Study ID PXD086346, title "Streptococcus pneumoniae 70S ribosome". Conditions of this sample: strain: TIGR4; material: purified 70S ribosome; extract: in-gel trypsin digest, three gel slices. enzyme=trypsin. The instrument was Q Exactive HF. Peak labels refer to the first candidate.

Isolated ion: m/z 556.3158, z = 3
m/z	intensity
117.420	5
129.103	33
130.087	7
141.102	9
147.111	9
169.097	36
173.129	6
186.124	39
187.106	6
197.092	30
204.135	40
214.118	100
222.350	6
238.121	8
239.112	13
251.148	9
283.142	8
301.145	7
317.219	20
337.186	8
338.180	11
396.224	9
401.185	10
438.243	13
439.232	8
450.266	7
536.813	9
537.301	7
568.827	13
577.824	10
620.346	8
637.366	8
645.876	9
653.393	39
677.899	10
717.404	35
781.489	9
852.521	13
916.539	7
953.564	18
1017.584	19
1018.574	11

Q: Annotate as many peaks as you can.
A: 129.103: y1-18; 130.087: y1-17; 147.111: y1; 186.124: a2; 187.106: y2-17; 197.092: b2-17; 204.135: y2; 214.118: b2; 317.219: y3; 401.185: internal PGM[+15.9949]V; 439.232: internal SLHT; 568.827: y11-18^2; 577.824: y11^2; 620.346: y6; 717.404: y7; 916.539: y9; 1017.584: y10

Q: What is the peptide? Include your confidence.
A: VNVSLHTAKPGM[+15.9949]VIGK, 99%